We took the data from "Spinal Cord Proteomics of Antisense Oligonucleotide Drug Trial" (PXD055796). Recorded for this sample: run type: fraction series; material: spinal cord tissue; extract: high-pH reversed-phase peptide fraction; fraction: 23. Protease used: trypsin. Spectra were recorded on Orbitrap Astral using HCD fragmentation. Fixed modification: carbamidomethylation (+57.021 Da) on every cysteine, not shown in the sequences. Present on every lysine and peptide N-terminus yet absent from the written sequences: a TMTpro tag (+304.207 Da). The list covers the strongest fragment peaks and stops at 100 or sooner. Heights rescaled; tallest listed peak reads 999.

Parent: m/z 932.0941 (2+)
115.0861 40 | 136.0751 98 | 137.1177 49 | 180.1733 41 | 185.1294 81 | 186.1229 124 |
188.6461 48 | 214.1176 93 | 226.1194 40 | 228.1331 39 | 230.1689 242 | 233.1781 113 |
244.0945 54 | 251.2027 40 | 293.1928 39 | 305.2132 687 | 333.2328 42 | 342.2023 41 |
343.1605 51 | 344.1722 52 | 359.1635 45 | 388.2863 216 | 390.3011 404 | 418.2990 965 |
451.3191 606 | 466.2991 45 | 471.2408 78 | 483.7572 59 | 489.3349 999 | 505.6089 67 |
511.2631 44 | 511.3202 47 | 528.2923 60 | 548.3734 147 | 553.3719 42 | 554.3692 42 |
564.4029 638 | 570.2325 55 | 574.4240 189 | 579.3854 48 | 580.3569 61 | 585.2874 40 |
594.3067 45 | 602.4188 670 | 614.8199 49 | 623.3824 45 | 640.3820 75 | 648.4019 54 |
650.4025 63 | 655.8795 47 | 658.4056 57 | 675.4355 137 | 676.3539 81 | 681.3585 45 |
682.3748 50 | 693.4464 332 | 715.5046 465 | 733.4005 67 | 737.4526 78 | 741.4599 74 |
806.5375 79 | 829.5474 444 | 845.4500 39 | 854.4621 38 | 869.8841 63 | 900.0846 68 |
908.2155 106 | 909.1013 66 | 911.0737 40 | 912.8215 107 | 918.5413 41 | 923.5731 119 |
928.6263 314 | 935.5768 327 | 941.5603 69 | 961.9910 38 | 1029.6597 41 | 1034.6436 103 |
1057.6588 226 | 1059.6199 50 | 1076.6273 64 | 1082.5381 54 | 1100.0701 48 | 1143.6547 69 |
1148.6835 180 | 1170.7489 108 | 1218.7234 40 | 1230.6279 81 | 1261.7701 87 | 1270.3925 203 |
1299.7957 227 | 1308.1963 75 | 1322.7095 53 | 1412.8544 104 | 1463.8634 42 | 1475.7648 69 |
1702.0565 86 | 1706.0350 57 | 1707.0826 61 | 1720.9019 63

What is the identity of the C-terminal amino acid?
It is lysine (K).

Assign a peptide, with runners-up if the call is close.
  IALLNVELELK [0.99]

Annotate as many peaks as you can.
y1	451.3191
y2	564.4029
y3	693.4464
y4	806.5375
y5	935.5768
y6	1034.6436
y7	1148.6835
y8	1261.7701
b1	418.2990
b2	489.3349
b3	602.4188
b4	715.5046
b5	829.5474
b6	928.6263
b7	1057.6588
b8	1170.7489
b9	1299.7957
b10	1412.8544
y3-H2O	675.4355
y5-NH3	918.5413
a1	390.3011
a3	574.4240
a7	1029.6597
precursor-NH3²⁺	923.5731
internal AL	185.1294
internal NV-CO	186.1229
internal NV	214.1176
internal LN	228.1331
internal VEL	342.2023
internal NVE	343.1605
intact tag	305.2132